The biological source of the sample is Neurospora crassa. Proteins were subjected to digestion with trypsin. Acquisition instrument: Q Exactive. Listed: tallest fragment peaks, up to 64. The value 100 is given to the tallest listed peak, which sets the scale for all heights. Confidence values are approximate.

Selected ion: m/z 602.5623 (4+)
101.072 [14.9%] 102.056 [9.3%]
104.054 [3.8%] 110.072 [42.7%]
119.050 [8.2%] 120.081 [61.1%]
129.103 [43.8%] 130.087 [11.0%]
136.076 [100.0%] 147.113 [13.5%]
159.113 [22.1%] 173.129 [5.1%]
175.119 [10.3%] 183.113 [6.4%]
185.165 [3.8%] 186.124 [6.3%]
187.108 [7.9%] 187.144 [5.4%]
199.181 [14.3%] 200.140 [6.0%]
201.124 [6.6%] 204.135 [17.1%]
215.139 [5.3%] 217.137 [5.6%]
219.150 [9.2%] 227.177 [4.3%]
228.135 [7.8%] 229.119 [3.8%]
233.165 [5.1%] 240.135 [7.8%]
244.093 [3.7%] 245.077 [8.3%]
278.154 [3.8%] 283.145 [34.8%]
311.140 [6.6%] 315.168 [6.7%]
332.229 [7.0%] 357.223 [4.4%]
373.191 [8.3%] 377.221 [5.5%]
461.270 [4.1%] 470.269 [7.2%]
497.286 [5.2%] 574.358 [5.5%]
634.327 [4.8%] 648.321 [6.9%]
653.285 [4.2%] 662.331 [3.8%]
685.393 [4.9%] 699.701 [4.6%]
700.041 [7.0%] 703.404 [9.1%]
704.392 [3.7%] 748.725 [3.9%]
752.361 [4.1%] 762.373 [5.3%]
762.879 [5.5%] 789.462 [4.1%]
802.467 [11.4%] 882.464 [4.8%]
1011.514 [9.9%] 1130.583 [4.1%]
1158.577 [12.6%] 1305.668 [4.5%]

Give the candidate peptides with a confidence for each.
#1 YFLSRPEIGEEFHVELEKGK 99%

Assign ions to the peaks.
102.056 imm. E
110.072 imm. H
120.081 imm. F
129.103 y1-H2O
130.087 y1-NH3
136.076 imm. Y
147.113 y1
173.129 int LS-CO
183.113 int LS-H2O
186.124 y2-H2O
187.108 y2-NH3
201.124 int LS
204.135 y2
229.119 int VE
283.145 a2
311.140 b2
315.168 int EKG
332.229 y3
357.223 int LSR
461.270 y4
470.269 y8++
574.358 y5
685.393 y6-H2O
699.701 y18+++
700.041 y18+++ M+1
703.404 y6
748.725 y19+++
802.467 y7

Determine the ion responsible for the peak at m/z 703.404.
The peak at m/z 703.404 belongs to y6, i.e. the last 6 residues (ELEKGK), charge 1+.

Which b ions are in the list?
b2.

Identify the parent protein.
Pyruvate carboxylase (suc, Q7SHV6), residues 1045 to 1064.

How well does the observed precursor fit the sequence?
We calculate m/z 602.5628, so the error is -0.8 ppm.